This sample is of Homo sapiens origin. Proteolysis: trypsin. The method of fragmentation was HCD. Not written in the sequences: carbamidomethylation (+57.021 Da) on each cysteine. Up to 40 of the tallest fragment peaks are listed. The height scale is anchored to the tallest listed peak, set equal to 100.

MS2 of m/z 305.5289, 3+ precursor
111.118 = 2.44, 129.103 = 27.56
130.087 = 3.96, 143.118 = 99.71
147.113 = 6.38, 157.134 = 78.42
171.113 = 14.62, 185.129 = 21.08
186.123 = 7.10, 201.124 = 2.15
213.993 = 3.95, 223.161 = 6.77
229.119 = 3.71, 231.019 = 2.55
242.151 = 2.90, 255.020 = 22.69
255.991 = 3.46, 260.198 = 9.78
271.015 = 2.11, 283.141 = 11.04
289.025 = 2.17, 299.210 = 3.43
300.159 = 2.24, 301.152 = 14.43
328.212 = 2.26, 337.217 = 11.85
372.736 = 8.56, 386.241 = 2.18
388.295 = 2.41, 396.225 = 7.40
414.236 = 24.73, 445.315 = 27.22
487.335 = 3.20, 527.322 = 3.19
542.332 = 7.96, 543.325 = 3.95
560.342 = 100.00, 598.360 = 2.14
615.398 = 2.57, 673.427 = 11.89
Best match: GLALDGKLK [80%]; or GIALDGKIK [20%]
Peak assignments, assuming the first: y1-H2O 129.103 | y1-NH3 130.087 | a2 143.118 | y1 147.113 | int LA-CO 157.134 | b2 171.113 | int LA 185.129 | int GK 186.123 | int LD-CO 201.124 | y4^2 223.161 | int LD 229.119 | b3 242.151 | y2 260.198 | int GKL 299.210 | int ALD 300.159 | int DGK 301.152 | y6-H2O^2 328.212 | y6^2 337.217 | y7^2 372.736 | y3 388.295 | int LDGK 414.236 | y4 445.315 | y5-H2O 542.332 | y5 560.342 | y6 673.427